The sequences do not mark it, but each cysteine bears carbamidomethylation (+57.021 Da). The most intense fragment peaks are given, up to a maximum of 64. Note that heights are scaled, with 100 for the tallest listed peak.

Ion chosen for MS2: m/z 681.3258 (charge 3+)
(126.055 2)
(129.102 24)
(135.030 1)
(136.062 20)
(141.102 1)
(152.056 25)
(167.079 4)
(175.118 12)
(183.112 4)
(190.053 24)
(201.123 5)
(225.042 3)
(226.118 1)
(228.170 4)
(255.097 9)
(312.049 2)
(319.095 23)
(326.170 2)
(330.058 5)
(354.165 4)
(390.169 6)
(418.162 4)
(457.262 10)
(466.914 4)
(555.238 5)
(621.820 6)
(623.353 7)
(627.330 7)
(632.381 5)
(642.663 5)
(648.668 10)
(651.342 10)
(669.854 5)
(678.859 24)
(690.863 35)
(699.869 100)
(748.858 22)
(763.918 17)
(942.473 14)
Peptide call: [Acetyl]-M[Oxidation]EVKPPPGRPQPDS[Phospho]GRR
Estimated probability: 0.90
Also possible: nothing close
Modified residues: acetylation on the N-terminus, oxidation on M1 and phosphorylation on S14 | Theoretical neutral mass: 2040.9565 Da | Explained intensity: 56% | Bonds covered: 6 of 16 | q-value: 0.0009 | Species: Homo sapiens | Measured neutral mass: 2040.956 Da | Order not shown by the fragments: P5-D13, S14-R16
Matched peaks:
(126.055 2) = unassigned
(129.102 24) = unassigned
(135.030 1) = unassigned
(136.062 20) = unassigned
(141.102 1) = unassigned
(152.056 25) = unassigned
(167.079 4) = unassigned
(175.118 12) = y1+
(183.112 4) = unassigned
(190.053 24) = b1+
(201.123 5) = unassigned
(225.042 3) = unassigned
(226.118 1) = PQ internal
(228.170 4) = VK internal
(255.097 9) = b2-CH4SO+
(312.049 2) = unassigned
(319.095 23) = b2+
(326.170 2) = unassigned
(330.058 5) = unassigned
(354.165 4) = b3-CH4SO+
(390.169 6) = a3+
(418.162 4) = b3+
(457.262 10) = y4-H3PO4+
(466.914 4) = unassigned
(555.238 5) = y4+
(621.820 6) = unassigned
(623.353 7) = unassigned
(627.330 7) = unassigned
(632.381 5) = unassigned
(642.663 5) = unassigned
(648.668 10) = precursor-H3PO4+++
(651.342 10) = y12-H3PO4++
(669.854 5) = unassigned
(678.859 24) = unassigned
(690.863 35) = unassigned
(699.869 100) = y13-H3PO4++
(748.858 22) = y13++
(763.918 17) = y14-H3PO4++
(942.473 14) = unassigned

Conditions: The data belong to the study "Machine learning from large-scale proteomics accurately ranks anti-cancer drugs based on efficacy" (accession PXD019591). Sampled organism(s): Homo sapiens. Digested with trypsin. For these measurements the instrument was Q Exactive Plus.